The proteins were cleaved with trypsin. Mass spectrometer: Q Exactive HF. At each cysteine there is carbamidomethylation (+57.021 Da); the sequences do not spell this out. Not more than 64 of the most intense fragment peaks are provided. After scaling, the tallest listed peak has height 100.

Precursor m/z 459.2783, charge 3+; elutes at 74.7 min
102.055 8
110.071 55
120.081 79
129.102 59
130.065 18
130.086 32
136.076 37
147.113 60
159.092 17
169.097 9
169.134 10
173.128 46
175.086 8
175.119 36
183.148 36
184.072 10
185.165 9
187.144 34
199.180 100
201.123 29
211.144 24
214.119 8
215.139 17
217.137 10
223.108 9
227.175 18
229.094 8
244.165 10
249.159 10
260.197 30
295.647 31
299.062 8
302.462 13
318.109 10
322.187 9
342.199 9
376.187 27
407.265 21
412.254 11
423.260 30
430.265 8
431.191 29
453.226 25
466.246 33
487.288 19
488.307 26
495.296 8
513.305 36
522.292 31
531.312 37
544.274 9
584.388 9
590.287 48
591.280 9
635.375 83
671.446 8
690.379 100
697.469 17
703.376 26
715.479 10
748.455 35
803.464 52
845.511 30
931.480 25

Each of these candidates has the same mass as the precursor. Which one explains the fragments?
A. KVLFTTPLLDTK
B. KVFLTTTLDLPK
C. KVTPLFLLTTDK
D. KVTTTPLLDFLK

D (KVTTTPLLDFLK). The b and y ions that match come to 1 for A, 2 for B, 1 for C and 10 for D.

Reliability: secure
Peaks accounted for: {"147.113": "y1", "260.197": "y2", "407.265": "y3", "522.292": "y4", "635.375": "y5", "748.455": "y6", "845.511": "y7", "423.260": "y7^2", "430.265": "b4", "531.312": "b5", "129.102": "y1-H2O", "130.086": "y1-NH3", "211.144": "b2-NH3", "412.254": "b4-H2O", "513.305": "b5-H2O", "342.199": "int. LLD", "376.187": "int. LDF", "120.081": "imm(F)"}